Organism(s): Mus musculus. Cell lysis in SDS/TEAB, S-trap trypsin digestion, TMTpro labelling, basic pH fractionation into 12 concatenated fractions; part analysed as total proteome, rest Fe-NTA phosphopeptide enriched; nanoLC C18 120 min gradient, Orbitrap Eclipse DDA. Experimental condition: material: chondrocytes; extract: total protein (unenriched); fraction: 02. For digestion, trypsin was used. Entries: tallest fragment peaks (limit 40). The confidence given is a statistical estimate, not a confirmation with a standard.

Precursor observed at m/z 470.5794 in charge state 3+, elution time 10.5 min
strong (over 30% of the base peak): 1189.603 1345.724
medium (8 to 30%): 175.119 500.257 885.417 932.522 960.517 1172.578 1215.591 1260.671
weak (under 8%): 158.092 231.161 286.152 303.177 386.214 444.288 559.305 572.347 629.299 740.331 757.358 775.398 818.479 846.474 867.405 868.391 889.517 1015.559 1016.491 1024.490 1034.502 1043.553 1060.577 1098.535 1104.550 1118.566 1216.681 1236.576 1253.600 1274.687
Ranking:
#1 [TMTpro]-RQQENM[Oxidation]QR: fairly high
Mods: a TMTpro tag on the N-terminus and oxidation on M6
Molecular formula: C49[13C]7H97N19[15N]2O19S
Monoisotopic mass: 1408.7166 Da
Intensity explained: 29%
Bond coverage: 5 of 7
Protein match: Eukaryotic translation initiation factor 3 subunit H (Eif3h, Q91WK2)
Neutral mass: 1408.716 Da
Residues the ladder does not order: Q2-E4
Fragment assignments: 158.092 y1-NH3, 175.119 y1, 231.161 b1(2+), 286.152 y2-NH3, 303.177 y2, 386.214 y3-CH4SO, 500.257 y4-CH4SO, 572.347 b2-NH3, 629.299 y5-CH4SO, 757.358 y6-CH4SO, 818.479 a4, 846.474 b4, 885.417 y7-CH4SO, 932.522 a5, 960.517 b5, 1043.553 b6-CH4SO